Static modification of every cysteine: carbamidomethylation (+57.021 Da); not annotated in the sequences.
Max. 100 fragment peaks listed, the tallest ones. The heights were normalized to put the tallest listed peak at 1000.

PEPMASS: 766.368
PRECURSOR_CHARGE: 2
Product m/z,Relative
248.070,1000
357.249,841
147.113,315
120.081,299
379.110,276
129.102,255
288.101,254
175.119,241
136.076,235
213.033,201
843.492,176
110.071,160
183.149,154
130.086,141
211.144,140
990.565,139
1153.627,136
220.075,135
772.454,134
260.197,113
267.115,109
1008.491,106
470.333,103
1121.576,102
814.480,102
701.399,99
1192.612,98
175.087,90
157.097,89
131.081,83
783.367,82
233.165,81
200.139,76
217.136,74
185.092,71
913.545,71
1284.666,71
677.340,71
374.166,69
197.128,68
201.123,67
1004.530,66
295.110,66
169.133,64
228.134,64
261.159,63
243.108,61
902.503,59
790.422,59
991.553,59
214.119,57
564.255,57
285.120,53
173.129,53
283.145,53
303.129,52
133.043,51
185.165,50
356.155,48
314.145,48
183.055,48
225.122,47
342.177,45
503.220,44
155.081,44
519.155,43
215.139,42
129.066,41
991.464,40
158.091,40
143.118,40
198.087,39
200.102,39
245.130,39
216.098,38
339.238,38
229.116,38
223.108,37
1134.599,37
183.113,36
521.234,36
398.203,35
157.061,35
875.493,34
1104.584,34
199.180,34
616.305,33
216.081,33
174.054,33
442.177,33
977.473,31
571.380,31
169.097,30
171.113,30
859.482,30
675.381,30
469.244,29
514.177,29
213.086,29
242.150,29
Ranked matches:
- SCMYFASNTLPLK (prob. 0.99)
PTMs: only the fixed ones; Calculated mass: 1530.7211 Da; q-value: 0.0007; Precursor neutral mass: 1530.721 Da
Interpreted peaks:
147.113  y1
260.197  y2
357.249  y3
470.333  y4
571.380  y5
772.454  y7
843.492  y8
990.565  y9
1153.627  y10
1284.666  y11
248.070  b2
379.110  b3
129.102  y1-H2O
130.086  y1-NH3
339.238  y3-H2O
220.075  a2
183.149  int LP-CO
197.128  int TL-H2O
198.087  int NT-H2O
211.144  int LP
215.139  int TL
216.098  int NT
267.115  int MY-CO
285.120  int SNT-H2O
295.110  int MY
303.129  int SNT
374.166  int ASNT
442.177  int MYF
120.081  F immonium
133.043  C(cam) immonium
136.076  Y immonium

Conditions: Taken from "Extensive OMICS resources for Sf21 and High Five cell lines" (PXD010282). The study's record names Spodoptera frugiperda and Trichoplusia ni. The sample: strain: Sf21; material: cells; extract: tryptic peptides, high pH reversed-phase prefractionated; method: MaxQuant Andromeda peak list, HCD FTMS. Protease for the digest: trypsin. Fragment m/z values are singly charged equivalents where a charge could be assigned, and as recorded otherwise.